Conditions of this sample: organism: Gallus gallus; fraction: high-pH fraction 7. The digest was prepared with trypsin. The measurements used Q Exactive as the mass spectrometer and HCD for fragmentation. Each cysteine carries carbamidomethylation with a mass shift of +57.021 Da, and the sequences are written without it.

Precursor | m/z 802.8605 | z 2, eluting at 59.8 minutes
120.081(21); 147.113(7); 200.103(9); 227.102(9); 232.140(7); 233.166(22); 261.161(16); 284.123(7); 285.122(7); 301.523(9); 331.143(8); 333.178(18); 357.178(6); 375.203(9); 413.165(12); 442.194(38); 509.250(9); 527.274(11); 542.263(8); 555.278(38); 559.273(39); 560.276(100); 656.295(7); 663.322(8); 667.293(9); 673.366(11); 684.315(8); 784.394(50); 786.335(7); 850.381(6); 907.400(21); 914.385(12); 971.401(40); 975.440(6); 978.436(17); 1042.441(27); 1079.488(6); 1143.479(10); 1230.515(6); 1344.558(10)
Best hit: FLNSTAGGGSGM(+15.99)GGYGR
How sure: 99%
Theoretical neutral mass: 1603.7049 Da | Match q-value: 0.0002 | Precursor neutral mass: 1603.706 Da | Specificity: one end was not made by the enzyme | Order not shown by the fragments: F1-L2, G8-G11, G13-Y15, G16-R17
Annotated peaks:
232.140	y_2
509.250	y_5
656.295	y_6
914.385	y_10
971.401	y_11
1042.441	y_12
1143.479	y_13
1230.515	y_14
1344.558	y_15
261.161	b_2
375.203	b_3
850.381	y_10-64
907.400	y_11-64
978.436	y_12-64
1079.488	y_13-64
233.166	a_2
120.081	immonium F